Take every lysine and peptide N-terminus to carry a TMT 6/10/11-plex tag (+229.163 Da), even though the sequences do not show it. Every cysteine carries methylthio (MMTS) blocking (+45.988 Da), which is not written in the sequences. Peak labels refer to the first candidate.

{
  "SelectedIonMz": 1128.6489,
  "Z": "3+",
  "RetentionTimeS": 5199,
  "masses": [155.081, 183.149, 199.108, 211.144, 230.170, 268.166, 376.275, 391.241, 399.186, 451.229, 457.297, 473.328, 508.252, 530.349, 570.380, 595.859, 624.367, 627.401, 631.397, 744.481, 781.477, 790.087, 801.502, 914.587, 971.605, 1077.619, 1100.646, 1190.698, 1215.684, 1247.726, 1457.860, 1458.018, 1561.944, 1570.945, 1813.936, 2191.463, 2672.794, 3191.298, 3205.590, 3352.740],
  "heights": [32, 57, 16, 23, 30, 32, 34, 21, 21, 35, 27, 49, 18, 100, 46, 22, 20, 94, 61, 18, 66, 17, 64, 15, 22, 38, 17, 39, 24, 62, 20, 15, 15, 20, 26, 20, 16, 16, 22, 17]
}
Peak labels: internal GP 155.081, internal PL-CO 183.149, internal PT 199.108, internal PL 211.144, whole tag 230.170, internal LGP 268.166, y1 376.275, internal PTEA 399.186, internal PGPAQ 451.229, b3 457.297, y2 473.328, y3 530.349, b4 570.380, b5 627.401, y4 631.397, y5 744.481, b7 781.477, y6 801.502, y7 914.587, y8 971.605, b10 1077.619, y9 1100.646, b11 1190.698, y10 1215.684, b12 1247.726, b14 1457.860, b15 1570.945
Leading candidate: VGALGPGPAQLGPLLPTEASLDEGLGLTGPK
Probability: 99%
PTMs: only the fixed ones
Molecular formula: C147[13C]8H257N35[15N]2O46
Calculated monoisotopic mass: 3382.9118 Da
Precursor error: +3.9 ppm
Backbone bonds with an ion: 19 of 30
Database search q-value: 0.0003
From protein: PPARGC1 and ESRR induced regulator, muscle 1 (PERM1, G1TUY2)
Residues: 196-226
Observed mass: 3382.925 Da
Order not shown by the fragments: V1-A3, P6-G7, P8-Q10, P13-L14, P16-L21

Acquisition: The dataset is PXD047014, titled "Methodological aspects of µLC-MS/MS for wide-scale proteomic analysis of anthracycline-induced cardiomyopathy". Sample source (organism): Oryctolagus cuniculus. Sample details: strain: New Zealand White; material: left ventricular myocardium; tmt channels: daunorubicin-treated and saline control, 3 animals each. Digestion protease: trypsin. The peptide ions were fragmented by HCD; the mass spectrometer was Q Exactive.